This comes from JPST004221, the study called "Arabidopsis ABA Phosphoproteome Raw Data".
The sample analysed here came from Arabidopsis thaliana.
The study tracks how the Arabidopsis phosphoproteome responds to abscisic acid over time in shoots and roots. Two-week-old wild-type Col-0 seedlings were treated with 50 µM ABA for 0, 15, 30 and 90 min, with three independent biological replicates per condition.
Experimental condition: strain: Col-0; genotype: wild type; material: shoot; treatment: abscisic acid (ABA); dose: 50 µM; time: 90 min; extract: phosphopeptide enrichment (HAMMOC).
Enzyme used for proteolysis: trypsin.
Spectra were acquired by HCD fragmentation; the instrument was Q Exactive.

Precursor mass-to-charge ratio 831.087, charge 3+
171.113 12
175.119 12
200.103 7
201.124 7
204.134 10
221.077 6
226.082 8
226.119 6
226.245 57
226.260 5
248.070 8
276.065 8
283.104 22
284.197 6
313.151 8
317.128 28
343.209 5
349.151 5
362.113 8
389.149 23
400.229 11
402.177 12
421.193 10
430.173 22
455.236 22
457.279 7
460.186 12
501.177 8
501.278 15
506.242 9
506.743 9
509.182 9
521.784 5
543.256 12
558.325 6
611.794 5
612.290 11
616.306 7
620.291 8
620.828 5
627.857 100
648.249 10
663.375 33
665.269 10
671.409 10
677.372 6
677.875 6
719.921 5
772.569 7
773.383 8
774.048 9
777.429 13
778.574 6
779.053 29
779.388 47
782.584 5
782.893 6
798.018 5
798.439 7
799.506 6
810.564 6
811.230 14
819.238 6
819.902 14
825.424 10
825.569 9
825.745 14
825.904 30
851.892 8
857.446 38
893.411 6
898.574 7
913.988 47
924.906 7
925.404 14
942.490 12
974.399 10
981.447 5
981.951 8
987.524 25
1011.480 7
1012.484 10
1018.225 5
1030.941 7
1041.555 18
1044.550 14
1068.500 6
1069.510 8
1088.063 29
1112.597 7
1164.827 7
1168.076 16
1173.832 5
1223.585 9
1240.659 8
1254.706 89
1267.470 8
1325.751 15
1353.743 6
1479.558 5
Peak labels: {"y2 +GK": 204.134, "y5 +GPV": 457.279, "y6 +T": 558.325, "y7 +L": 671.409, "y8 +K": 799.506, "y9 +V": 898.574, "y13": 1254.706, "y13++": 627.857, "y14 +A": 1325.751, "y14++": 663.375, "y15++ +L": 719.921, "y16++ +D": 777.429, "y17++ +C(cam)": 857.446, "y18++ +L": 913.988, "y19++ +F": 987.524, "y20++ +N": 1044.550, "y21++ +S": 1088.063, "y22++ +C(cam)": 1168.076, "y22+++": 779.053, "b3 +GVC(cam)": 317.128, "b6 +SNF": 665.269, "b5-NH3": 501.177, "b6-NH3": 648.249, "int(APG)": 226.119, "int(APGS)": 313.151, "int(SNF)": 349.151, "int(C(cam)SN)": 362.113, "int(LC(cam)D)": 389.149, "int(FLC(cam))": 421.193, "int(C(cam)DLA)": 460.186, "int(C(cam)SNF)": 509.182, "y22+++ isotope": 779.388}
Candidate: GVC(cam)SNFLC(cam)DLAPGSDVKLTGPVGK
Probability: 99%
Molecular formula: C107H175N29O35S2
Matched intensity: 50%
Cleavages seen: 16 of 23
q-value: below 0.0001
Measured neutral mass: 2490.239 Da